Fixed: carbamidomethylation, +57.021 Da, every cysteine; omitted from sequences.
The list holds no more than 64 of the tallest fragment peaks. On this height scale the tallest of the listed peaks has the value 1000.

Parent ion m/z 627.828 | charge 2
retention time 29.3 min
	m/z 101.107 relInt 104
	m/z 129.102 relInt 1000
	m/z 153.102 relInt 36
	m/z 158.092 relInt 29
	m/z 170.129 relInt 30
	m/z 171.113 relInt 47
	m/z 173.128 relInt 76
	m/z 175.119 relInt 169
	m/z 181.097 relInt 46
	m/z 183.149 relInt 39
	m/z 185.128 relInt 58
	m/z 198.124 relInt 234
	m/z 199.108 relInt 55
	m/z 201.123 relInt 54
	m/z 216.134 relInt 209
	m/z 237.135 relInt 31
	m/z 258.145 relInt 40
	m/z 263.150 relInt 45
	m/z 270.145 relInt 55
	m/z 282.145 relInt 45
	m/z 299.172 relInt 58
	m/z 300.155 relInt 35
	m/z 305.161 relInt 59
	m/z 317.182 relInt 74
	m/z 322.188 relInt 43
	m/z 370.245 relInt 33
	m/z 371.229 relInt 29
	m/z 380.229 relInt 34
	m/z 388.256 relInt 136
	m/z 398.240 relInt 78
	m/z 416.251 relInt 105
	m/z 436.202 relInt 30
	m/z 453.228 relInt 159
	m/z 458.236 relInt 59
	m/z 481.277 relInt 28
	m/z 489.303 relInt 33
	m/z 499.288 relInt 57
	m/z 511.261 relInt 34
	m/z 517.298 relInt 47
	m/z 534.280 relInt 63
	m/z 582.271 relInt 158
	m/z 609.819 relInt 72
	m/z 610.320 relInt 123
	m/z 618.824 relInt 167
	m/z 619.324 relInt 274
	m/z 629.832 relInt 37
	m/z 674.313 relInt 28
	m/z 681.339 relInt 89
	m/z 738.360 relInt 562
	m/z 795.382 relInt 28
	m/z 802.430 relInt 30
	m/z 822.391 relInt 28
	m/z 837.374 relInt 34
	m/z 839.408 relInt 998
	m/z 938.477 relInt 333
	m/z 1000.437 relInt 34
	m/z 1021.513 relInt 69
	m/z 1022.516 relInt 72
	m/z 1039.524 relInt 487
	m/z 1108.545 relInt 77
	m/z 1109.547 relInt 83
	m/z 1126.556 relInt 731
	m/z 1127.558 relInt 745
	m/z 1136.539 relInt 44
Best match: KSTVTGVEMFR 0.99
Modified residues: none | Share of listed intensity explained: 74% | Organism: Prevotella intermedia | Measured neutral mass: 1253.641 Da | Stretches of unproven order: none
Assigned peaks:
839.408 → y7
1127.558 → y10 M+1
1126.556 → y10
738.360 → y6
1039.524 → y9
938.477 → y8
198.124 → b2-H2O
216.134 → b2
175.119 → y1
618.824 → p-H2O²⁺
453.228 → y3
582.271 → y4
388.256 → a4
416.251 → b4
101.107 → a1
681.339 → y5
1109.547 → y10-H2O M+1
398.240 → b4-H2O
1108.545 → y10-H2O
173.128 → internal TV-CO
317.182 → b3
1022.516 → y9-H2O M+1
1021.513 → y9-H2O
305.161 → y2-NH3
458.236 → b9-H2O²⁺
299.172 → b3-H2O
499.288 → b5-H2O
199.108 → b2-NH3
201.123 → internal TV
517.298 → b5
322.188 → y2
258.145 → internal VTG
300.155 → b3-NH3
511.261 → y9-H2O²⁺
489.303 → a5
802.430 → b8
436.202 → y3-NH3
158.092 → y1-NH3

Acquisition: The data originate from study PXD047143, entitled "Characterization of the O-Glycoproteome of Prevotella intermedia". organism=Prevotella intermedia ATCC 25611 = DSM 20706. The digest was prepared with trypsin. Acquisition was done on Orbitrap Fusion Lumos.